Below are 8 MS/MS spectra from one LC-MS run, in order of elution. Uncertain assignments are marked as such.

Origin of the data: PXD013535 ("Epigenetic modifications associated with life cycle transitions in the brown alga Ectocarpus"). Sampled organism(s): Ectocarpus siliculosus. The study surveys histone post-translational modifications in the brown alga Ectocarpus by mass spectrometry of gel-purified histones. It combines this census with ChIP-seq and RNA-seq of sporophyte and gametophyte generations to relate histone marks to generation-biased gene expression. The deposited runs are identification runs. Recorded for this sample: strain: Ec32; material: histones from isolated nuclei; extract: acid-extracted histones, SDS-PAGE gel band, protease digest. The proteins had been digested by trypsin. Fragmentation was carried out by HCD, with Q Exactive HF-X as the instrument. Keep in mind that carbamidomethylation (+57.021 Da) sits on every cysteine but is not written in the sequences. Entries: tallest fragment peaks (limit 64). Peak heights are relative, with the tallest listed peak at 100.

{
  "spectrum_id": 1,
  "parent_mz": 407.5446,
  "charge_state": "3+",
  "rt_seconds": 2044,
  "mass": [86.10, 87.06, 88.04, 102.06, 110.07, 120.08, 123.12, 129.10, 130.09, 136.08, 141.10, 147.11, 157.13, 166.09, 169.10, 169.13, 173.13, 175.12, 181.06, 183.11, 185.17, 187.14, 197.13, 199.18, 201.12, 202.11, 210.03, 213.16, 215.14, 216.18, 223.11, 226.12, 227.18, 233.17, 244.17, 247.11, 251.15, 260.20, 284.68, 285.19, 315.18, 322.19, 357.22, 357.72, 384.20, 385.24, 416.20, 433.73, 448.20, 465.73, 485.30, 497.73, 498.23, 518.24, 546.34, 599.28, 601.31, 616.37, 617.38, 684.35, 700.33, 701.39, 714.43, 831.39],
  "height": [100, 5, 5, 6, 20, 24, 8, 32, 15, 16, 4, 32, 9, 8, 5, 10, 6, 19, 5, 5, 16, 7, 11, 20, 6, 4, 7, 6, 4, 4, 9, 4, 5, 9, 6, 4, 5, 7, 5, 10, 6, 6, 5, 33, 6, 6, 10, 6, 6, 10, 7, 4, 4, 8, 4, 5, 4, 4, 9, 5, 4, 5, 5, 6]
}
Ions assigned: L/I immonium 86.10, H immonium 110.07, y1-H2O 129.10, y1-NH3 130.09, y1 147.11, a2 199.18, b2 227.18, y7-CH4SO(2+) 416.20, y7(2+) 448.20, y8-CH4SO(2+) 465.73, y8(2+) 497.73, y8(2+) iso1 498.23, y5 601.31, y7-CH4SO 831.39
Plausible peptides:
#1 ILVMM[Dioxidation]LM[Oxidation]GHK (0.15)
#2 ILVM[Dioxidation]MLM[Oxidation]GHK (0.10)
The fragments leave the site open.
Neutral mass: 1219.612 Da

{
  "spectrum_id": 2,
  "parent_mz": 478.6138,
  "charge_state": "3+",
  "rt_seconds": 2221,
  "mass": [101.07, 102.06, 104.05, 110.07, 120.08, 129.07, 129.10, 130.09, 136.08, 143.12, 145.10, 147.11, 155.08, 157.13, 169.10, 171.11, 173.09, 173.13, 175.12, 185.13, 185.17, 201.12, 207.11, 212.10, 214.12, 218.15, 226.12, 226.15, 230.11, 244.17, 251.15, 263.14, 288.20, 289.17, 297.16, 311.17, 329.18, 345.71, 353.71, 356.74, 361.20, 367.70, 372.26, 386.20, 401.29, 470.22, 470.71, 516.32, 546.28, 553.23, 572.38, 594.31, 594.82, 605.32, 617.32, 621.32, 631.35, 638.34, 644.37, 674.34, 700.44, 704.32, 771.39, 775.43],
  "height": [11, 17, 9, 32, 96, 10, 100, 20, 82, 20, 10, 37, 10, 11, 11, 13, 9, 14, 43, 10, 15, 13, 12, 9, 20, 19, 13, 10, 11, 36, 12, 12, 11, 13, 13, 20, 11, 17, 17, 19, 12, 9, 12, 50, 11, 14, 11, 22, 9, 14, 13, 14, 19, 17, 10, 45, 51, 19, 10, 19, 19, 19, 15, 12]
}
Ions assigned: F immonium 120.08, y1-H2O 129.10, y1-NH3 130.09, y1 147.11, int GAT-H2O 212.10, y2-H2O 226.15, int GAT 230.11, y2 244.17, int GATV 329.18, b3 361.20, b6(2+) 367.70, y3 372.26, y5 572.38, b5 621.32, b12(2+) 644.37, y7 700.44
Plausible peptides:
#1 FGRP[Oxidation]FLGATVKPK (0.70)
Neutral mass: 1432.820 Da

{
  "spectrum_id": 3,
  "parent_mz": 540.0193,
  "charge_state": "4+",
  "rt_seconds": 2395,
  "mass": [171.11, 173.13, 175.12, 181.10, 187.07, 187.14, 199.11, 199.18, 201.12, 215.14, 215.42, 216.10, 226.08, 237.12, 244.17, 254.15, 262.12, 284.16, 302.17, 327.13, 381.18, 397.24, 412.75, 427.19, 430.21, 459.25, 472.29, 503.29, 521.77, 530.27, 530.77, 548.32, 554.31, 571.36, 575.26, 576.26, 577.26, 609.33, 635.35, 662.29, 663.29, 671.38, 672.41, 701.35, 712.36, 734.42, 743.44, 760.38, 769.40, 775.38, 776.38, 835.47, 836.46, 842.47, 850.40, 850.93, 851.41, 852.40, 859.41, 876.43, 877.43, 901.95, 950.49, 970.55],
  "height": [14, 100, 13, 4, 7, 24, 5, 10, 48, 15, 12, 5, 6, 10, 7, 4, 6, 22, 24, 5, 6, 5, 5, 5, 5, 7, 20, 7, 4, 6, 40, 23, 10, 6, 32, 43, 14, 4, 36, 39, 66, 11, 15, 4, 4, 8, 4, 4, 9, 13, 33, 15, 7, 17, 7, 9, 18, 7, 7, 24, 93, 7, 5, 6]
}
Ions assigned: y1 175.12, y3 459.25, y10(2+) 554.31, y14-H2O(2+) 760.38, y14(2+) 769.40, y8 842.47, y15(2+) 850.93, y9 970.55
Plausible peptides:
#1 AGEPTYTDVDHKGGGIVHFR as its M+1 isotope (0.90)
Monoisotopic mass: 2155.0447 Da
Intensity explained: 7%
Bonds covered: 7 of 19
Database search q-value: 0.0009
From protein: RRM domain-containing protein (Esi_0000_0324, D8LB97)
Neutral mass: 2156.048 Da (M+1 peak)

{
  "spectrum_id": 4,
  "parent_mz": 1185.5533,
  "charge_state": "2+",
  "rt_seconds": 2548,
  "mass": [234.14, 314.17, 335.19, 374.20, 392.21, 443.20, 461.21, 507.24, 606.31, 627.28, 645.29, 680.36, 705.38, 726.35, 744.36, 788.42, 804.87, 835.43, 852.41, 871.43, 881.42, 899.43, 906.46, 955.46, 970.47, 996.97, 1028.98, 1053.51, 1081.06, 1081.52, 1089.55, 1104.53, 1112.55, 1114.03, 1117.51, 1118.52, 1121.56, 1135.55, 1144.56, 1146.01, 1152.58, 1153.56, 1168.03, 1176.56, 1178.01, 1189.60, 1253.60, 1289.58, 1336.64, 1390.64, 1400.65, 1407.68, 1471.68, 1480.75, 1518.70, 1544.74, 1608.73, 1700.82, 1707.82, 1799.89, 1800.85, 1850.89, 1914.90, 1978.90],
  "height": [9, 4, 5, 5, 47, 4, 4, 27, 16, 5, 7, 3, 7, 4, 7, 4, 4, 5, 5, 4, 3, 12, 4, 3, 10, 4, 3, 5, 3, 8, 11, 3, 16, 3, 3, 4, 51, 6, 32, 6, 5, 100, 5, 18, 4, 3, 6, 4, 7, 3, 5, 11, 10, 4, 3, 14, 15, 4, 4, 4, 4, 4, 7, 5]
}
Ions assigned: y2 234.14, b3 314.17, y3 335.19, y4-H2O 374.20, y4 392.21, b4-H2O 443.20, b4 461.21, y5 507.24, y6 606.31, b6-H2O 645.29, y7 705.38, b7-H2O 744.36, y15(2+) 804.87, b8-CH4SO 835.43, a8 871.43, b8-H2O 881.42, b8 899.43, b9-CH4SO 906.46, b9 970.47, y19-CH4SO(2+) 996.97, y19(2+) 1028.98, prec-CH4SO(2+) 1153.56, prec-H2O(2+) 1176.56, y13 1400.65, y14 1471.68, y15 1608.73, y16 1707.82, b18-CH4SO 1914.90, b18 1978.90
Plausible peptides:
#1 EALM[Oxidation]TTVHAM[Dioxidation]TATQMVVDGTSK (0.60)
#2 EALM[Oxidation]TTVHAMTATQM[Dioxidation]VVDGTSK (0.25)
The fragments leave the site open.
From protein: Glyceraldehyde-3-phosphate dehydrogenase (GAP, D7FSU9)
Neutral mass: 2369.092 Da

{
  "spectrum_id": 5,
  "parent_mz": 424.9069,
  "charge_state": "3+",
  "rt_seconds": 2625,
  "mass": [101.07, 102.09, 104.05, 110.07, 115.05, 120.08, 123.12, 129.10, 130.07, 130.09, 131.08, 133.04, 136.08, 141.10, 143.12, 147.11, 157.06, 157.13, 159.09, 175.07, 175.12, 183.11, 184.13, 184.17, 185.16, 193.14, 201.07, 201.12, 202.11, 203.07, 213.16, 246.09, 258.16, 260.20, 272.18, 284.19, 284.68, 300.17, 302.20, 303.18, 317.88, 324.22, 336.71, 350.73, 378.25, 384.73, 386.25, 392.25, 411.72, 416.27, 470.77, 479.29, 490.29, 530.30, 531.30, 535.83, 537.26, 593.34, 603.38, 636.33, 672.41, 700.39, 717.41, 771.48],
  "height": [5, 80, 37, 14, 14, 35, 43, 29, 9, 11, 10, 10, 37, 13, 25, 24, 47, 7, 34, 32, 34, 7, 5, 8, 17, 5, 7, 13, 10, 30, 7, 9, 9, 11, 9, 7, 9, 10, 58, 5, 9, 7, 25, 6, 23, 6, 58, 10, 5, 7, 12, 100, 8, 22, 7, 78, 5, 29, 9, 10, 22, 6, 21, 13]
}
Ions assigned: Q immonium 101.07, W immonium 159.09, a2 175.07, y1 175.12, b2 203.07, y2 303.18, y5(2+) 336.71, y6(2+) 386.25, y3 416.27, y7-NH3(2+) 470.77, y7(2+) 479.29, y4 530.30, y8(2+) 535.83, y9(2+) 593.34, y5 672.41, y6 771.48
Plausible peptides:
#1 SDLWVK[Methyl]NIQR (0.90)
Monoisotopic mass: 1271.6986 Da
Intensity explained: 39%
Bonds covered: 9 of 9
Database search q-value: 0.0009
From protein: EF2, translation elongation factor 2 (EF2, D7FZQ6)
Neutral mass: 1271.699 Da

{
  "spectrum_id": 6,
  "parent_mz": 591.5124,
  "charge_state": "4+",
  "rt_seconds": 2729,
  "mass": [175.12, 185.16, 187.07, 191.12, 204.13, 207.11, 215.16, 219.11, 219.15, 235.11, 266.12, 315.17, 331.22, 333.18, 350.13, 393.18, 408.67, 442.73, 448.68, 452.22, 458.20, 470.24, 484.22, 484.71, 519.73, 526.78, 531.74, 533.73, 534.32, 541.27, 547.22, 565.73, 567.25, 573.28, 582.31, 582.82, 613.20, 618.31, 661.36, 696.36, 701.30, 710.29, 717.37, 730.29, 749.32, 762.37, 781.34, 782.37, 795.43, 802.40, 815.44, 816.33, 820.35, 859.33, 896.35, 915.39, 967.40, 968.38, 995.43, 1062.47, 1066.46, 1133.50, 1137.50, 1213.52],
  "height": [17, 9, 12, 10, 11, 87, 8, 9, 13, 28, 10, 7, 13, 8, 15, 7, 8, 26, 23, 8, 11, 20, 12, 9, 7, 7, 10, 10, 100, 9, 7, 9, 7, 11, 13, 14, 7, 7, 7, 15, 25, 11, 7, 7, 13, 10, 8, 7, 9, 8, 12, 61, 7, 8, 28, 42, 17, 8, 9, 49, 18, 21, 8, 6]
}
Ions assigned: int AD 187.07, int AF-CO 191.12, y2 204.13, a2 207.11, int AF 219.11, b2 235.11, y3-H2O 315.17, y3 333.18, b3 350.13, y7(2+) 408.67, y8(2+) 458.20, y4 470.24, y9(2+) 531.74, y5 541.27, b9(2+) 565.73, y6 701.30, y7 816.33, y8 915.39, y9 1062.47, b9-CH4SO 1066.46, y10 1133.50
Plausible peptides:
#1 YADAYRNEM[Oxidation]VAFVDCAHEGK as its M+1 isotope (0.99)
Monoisotopic mass: 2361.0154 Da
Intensity explained: 46%
Bonds covered: 12 of 19
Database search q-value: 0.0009
From protein: Inositol 2-dehydrogenase (Esi_0022_0162, D8LIK6)
Neutral mass: 2362.020 Da (M+1 peak)

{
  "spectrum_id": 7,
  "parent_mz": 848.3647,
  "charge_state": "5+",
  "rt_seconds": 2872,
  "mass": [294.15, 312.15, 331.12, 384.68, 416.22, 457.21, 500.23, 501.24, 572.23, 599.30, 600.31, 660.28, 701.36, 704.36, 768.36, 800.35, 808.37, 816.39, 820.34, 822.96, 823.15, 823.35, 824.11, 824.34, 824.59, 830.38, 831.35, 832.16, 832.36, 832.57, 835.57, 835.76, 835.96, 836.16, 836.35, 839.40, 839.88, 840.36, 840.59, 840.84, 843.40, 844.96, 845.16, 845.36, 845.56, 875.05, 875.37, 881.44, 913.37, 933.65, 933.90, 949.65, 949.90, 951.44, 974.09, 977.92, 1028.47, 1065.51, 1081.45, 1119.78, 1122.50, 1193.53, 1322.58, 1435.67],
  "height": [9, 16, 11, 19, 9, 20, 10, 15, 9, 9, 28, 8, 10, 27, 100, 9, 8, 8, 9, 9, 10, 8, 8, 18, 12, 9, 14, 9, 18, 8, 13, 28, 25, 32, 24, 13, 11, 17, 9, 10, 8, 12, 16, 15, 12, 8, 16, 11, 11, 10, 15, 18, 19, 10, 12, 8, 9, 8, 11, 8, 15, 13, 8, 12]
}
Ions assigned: y2 294.15, int PVD 312.15, b4 331.12, y6(2+) 384.68, y3 457.21, y4 572.23, y6-CH4SO 704.36, y6 768.36, b24(3+) 831.35, prec-CH4SO(5+) 835.57, prec-CH4SO(5+) iso1 835.76, prec-CH4SO(5+) iso2 835.96, prec-CH4SO(5+) iso3 836.16, prec-NH3(5+) 844.96, prec-NH3(5+) iso1 845.16, prec-NH3(5+) iso2 845.36, prec-NH3(5+) iso3 845.56, y7 881.44, b31(3+) 1119.78
Plausible peptides:
#1 AGDSLFMHYSGHGGSVKDNTGDEEDNKDETM[Dioxidation]IPVDYM[Oxidation]K (0.40)
Neutral mass: 4236.787 Da

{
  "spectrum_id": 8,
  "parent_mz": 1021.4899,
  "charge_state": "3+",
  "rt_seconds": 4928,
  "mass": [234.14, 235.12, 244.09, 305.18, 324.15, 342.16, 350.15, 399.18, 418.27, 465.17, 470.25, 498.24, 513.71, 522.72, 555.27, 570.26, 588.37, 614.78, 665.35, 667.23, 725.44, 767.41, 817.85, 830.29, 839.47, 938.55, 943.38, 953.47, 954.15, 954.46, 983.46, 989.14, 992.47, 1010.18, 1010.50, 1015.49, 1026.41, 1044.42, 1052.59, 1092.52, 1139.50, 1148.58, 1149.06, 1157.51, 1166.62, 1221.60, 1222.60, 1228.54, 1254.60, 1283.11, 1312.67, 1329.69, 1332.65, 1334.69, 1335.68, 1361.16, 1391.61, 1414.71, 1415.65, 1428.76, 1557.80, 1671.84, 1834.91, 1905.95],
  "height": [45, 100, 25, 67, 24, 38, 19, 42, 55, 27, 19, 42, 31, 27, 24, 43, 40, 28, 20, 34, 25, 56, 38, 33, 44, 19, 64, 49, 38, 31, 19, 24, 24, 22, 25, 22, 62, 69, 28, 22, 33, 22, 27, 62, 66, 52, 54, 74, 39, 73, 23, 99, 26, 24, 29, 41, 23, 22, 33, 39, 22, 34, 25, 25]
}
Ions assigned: y2 234.14, b2 235.12, int NE 244.09, y3 305.18, b3 350.15, y4 418.27, b4 465.17, b9-H2O(2+) 513.71, b9(2+) 522.72, b10-H2O(2+) 570.26, y6 588.37, b11(2+) 614.78, y12(2+) 665.35, b6 667.23, y7 725.44, b14(2+) 817.85, b7 830.29, y8 839.47, y9 938.55, b8 943.38, y17(2+) 953.47, y26(3+) 989.14, prec-H2O(3+) 1015.49, b9-H2O 1026.41, b9 1044.42, y10 1052.59, b10-H2O 1139.50, b10 1157.51, y11 1166.62, b11 1228.54, y12-NH3 1312.67, y12 1329.69, b12 1391.61, y13 1428.76, y14 1557.80, y15 1671.84, y16 1834.91, y17 1905.95
Plausible peptides:
#1 PHDDSDYLTIAYNEVYNNVNHGIIASK (0.98)
Monoisotopic mass: 3061.4417 Da
Intensity explained: 64%
Bonds covered: 23 of 26
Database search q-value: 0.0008
From protein: Mannuronan C-5-epimerase 4 (MEP4, D8LC73)
Neutral mass: 3061.448 Da